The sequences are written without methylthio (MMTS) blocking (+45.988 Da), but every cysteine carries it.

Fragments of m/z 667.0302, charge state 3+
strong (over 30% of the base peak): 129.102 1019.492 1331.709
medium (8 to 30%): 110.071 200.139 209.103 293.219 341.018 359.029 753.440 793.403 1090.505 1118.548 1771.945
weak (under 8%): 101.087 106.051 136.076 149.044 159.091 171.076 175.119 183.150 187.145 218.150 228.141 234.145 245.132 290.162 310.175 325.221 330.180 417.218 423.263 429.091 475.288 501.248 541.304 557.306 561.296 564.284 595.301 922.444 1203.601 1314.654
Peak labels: 175.119: y(1), 200.139: a(2), 325.221: internal PVK, 330.180: internal KNS, 417.218: y(3), 501.248: y(8)-H2O(2+), 557.306: b(5), 564.284: y(4), 753.440: b(7), 793.403: y(6), 922.444: y(7), 1019.492: y(8), 1118.548: y(9), 1771.945: y(15)
Suggested sequence: NIKNSPVKVPETQFQNR, firm
Modified residues: none; Molecular formula: C87H143N27O27; Calculated mass: 1998.0647 Da; Error: +2.0 ppm; Matched intensity: 42%; Bond coverage: 10 of 16; Measured neutral mass: 1998.069 Da; Order not fixed by the main ion series: N1-I2, K3-S5, P6-V7, T12-Q13, Q15-N16

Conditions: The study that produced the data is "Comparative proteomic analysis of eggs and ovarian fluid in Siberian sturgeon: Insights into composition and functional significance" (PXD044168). This sample is of Acipenser baerii origin. Protease for the digest: trypsin. The instrument was Orbitrap Exploris 480.